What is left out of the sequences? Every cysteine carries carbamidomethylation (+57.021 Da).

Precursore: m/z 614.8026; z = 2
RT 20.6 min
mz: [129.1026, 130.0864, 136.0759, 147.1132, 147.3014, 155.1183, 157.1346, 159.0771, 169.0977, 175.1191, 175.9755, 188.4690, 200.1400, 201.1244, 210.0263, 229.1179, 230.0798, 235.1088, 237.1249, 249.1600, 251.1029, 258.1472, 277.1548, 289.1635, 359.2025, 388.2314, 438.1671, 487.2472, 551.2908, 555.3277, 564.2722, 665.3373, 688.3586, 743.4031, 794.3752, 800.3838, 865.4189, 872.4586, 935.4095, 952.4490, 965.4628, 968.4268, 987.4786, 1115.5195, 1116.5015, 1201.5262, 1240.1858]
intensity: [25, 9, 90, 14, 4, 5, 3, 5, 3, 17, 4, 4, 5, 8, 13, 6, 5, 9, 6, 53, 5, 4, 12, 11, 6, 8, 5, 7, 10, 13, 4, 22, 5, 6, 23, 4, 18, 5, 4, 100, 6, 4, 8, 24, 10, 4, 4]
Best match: IYSAENYVNR
Est. probability: 99%
Modified residues: none
Monoisotopic mass: 1227.5884 Da
Explained intensity: 65%
Bonds covered: 9 of 9
Measured neutral mass: 1227.591 Da
Matched peaks: 952.4490: y8; 136.0759: imm(Y); 249.1600: a2; 1115.5195: y9; 794.3752: y6; 665.3373: y5; 865.4189: y7; 175.1191: y1; 277.1548: b2; 289.1635: y2; 551.2908: y4; 388.2314: y3; 159.0771: int(SA); 251.1029: int(YS); 564.2722: b5
Looks chimeric with: GALDESTPVPSR/2 at m/z 614.81, with 359.2025: y3; 555.3277: y5; 743.4031: y7; 987.4786: y9

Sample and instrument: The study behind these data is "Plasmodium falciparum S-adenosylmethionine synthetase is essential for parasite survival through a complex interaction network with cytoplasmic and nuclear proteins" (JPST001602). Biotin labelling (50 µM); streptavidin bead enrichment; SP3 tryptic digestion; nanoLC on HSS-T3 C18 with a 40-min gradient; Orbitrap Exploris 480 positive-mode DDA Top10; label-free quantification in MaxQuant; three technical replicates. Recorded for this sample: organism: Plasmodium falciparum; strain: NF54; extract: streptavidin pull-down of biotinylated proteins; method: nanoLC-MS/MS Orbitrap Exploris 480 DDA positive mode. Digested with trypsin. The fragmentation method was HCD.